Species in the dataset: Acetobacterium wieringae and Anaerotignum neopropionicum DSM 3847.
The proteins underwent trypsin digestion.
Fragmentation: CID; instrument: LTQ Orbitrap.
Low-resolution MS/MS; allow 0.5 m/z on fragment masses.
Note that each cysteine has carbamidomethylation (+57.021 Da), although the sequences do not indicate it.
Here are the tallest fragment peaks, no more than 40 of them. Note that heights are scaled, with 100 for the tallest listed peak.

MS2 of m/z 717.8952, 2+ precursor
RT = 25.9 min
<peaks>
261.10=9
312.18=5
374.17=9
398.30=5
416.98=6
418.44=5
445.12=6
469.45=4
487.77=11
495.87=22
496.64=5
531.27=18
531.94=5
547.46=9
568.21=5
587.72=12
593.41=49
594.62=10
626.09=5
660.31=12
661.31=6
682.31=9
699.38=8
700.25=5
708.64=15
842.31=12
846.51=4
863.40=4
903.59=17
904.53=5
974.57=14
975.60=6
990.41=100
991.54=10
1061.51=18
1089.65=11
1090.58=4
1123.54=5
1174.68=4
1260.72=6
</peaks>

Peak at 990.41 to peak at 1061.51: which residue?
The observed gap, 71.10, agrees with the residue mass of alanine (A), 71.04.

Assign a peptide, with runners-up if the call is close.
IFIAPNADPAIHR
Assignment confidence: 99%

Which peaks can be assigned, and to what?
312.18 (y2); 593.41 (y5); 990.41 (y9); 495.87 (y9++); 1061.51 (y10); 531.27 (y10++); 1174.68 (y11); 587.72 (y11++); 261.10 (b2); 374.17 (b3); 445.12 (b4); 842.31 (b8); 1123.54 (b11); 1260.72 (b12); 699.38 (a7); 991.54 (y9 isotope)

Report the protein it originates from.
Uncharacterized protein (ACWI_06640, A0A1F2PMJ3, Acetobacterium wieringae), residues 8 to 20; it is shared, with other genes numbering 1.

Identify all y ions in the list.
y2, y5, y9, y10 and y11.